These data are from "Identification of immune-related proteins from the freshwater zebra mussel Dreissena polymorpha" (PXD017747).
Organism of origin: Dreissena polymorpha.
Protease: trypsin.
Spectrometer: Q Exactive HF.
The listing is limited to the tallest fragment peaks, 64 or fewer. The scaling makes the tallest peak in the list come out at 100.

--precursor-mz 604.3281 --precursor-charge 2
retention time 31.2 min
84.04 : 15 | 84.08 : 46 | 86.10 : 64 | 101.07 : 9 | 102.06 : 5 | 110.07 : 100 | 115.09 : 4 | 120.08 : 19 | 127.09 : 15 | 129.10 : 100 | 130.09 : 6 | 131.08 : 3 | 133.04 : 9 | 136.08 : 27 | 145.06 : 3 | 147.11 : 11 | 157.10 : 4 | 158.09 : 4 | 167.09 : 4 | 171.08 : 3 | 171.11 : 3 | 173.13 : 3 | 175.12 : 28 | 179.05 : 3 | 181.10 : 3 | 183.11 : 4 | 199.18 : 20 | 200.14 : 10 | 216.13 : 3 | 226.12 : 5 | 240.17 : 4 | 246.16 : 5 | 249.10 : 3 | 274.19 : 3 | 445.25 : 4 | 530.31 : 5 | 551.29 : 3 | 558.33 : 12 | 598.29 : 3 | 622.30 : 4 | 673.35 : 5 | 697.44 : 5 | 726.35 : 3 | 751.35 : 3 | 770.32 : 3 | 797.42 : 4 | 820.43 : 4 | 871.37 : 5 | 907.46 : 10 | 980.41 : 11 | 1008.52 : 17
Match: AKTSFDLAAQR (98%)
Mods: none | Calculated monoisotopic mass: 1206.6357 Da | Precursor mass error: +4.9 ppm | Bonds covered: 7 of 10 | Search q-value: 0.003 | Source protein: Thiaminase-2/PQQC domain-containing protein (DPMN_125119, A0A9D4GTD5) | Protein positions: 85-95 | Organism: Dreissena polymorpha | Residues the ladder does not order: A1-K2, A8-Q10
Fragment annotation:
| m/z | ion |
|---|---|
| 84.04 | imm(Q-NH3) |
| 84.08 | imm(K-NH3) |
| 86.10 | imm(L/I) |
| 101.07 | imm(Q) |
| 120.08 | imm(F) |
| 158.09 | y1-NH3 |
| 175.12 | y1 |
| 183.11 | b2-NH3 |
| 200.14 | b2 |
| 445.25 | y4 |
| 558.33 | y5 |
| 673.35 | y6 |
| 820.43 | y7 |
| 907.46 | y8 |
| 1008.52 | y9 |